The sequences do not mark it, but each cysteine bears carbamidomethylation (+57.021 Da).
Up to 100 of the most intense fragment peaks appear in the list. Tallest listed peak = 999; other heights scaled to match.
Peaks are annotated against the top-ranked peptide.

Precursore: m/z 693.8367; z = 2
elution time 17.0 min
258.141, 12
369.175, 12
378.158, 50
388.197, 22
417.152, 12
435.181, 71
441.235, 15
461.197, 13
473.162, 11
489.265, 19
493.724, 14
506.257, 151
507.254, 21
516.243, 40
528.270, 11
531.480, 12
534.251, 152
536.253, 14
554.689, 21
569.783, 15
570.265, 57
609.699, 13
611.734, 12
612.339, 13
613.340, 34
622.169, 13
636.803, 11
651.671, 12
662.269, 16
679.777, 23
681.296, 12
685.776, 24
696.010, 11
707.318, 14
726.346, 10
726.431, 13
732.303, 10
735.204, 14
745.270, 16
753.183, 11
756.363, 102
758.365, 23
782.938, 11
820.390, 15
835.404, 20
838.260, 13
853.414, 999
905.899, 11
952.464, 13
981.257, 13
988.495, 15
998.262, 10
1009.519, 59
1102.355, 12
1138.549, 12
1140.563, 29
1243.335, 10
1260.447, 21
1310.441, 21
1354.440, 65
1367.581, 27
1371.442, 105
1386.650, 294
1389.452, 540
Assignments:
mz,ion
756.36,y6
853.41,y7 +P
1009.52,y9 +GV
1138.55,y10 +E
569.78,y10^2
435.18,b4
534.25,b5 +V
988.50,b9
835.40,y7-H2O
516.24,b5-H2O
506.26,a5
Best candidate: TFEGVPPPYDHK (99%)
Chemical formula: C65H91N15O19
Calculated mass: 1385.6616 Da
Mass error: -2.0 ppm
Share of listed intensity explained: 47%
Backbone bonds with an ion: 6 of 11
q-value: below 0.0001
Neutral mass: 1385.659 Da
Order taken from the database: T1-F2, P7-Y9, D10-K12

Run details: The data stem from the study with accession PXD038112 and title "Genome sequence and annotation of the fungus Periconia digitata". Organism: Periconia digitata. Mycelium ground in liquid nitrogen, sequential Tris/NaCl/urea/guanidine extraction, reduction, alkylation, trypsin digestion, C18 cleanup; nanoUHPLC timsTOF Pro PASEF DDA, Aurora C18 column, 57 min gradient. Conditions of this sample: strain: Y3 (CNCM I-4278); material: mycelium. Digestion of the proteins employed trypsin. Instrument | timsTOF Pro.